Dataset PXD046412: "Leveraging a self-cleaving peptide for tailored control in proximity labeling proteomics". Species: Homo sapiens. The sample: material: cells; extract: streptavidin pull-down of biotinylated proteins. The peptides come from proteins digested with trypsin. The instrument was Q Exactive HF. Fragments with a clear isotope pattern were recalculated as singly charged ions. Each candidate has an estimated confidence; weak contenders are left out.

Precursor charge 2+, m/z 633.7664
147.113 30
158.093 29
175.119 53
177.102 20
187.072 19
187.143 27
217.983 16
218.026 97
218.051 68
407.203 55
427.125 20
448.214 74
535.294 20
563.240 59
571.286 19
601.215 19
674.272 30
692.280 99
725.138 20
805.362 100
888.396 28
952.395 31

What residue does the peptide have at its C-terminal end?
Residue: arginine (R).

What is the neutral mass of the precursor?
1265.518 Da; that is (m/z − 1.00728) times 2.

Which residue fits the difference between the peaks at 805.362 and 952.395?
Gap: 147.033 | Match: methionine (M) with oxidation | Residue mass: 147.035

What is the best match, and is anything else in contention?
GAGEM(ox)LEDGSER
Match probability: 99%

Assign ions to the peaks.
158.093 = a3, 175.119 = y1, 187.072 = internal GE, 448.214 = y4, 563.240 = y5, 674.272 = y6-H2O, 692.280 = y6, 805.362 = y7, 888.396 = y8-CH4SO, 952.395 = y8

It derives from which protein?
Anaphase-promoting complex subunit 16 (ANAPC16, Q96DE5), residues 41 to 52.

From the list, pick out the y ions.
y1, y4, y5, y6, y7 and y8.